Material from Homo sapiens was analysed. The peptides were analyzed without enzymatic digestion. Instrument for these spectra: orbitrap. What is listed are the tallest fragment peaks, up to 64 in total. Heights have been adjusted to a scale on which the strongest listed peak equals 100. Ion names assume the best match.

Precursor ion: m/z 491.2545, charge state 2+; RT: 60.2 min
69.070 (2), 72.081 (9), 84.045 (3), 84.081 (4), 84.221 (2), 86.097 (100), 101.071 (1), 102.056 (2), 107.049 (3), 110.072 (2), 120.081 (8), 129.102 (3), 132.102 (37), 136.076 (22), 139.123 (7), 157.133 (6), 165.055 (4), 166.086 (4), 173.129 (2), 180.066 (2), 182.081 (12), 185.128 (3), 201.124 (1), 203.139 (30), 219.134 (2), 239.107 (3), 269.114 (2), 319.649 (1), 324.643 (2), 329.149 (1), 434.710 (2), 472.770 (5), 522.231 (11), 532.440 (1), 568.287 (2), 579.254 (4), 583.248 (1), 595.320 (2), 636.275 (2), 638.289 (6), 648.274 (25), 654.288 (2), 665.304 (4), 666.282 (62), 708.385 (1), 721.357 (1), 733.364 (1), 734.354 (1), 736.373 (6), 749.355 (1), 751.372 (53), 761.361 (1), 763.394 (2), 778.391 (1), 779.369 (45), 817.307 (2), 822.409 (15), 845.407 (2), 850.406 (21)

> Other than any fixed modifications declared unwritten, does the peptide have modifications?
Modifications to report: none.

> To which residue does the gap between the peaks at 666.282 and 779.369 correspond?
The spacing of 113.087 matches leucine or isoleucine (L/I), whose residue mass is 113.084.

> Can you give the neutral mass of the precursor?
First m/z − 1.00728, then × 2: 980.494 Da.

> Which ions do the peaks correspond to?
86.10 imm L/I
132.10 y_1
136.08 imm Y
173.13 SI-CO internal
185.13 y_2-H2O
201.12 SI internal
203.14 y_2
324.64 b_6-H2O++
522.23 b_4
579.25 b_5
638.29 a_6
648.27 b_6-H2O
666.28 b_6
751.37 a_7
761.36 b_7-H2O
779.37 b_7
822.41 a_8
850.41 b_8

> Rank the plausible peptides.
{"RYSDGSIAL": 0.99}

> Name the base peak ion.
m/z: 86.097 | Ion: imm L/I | Description: the immonium ion of leucine or isoleucine

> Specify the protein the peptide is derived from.
Tyrosine-protein phosphatase non-receptor type 13 (PTPN13, Q12923), residues 343 to 351.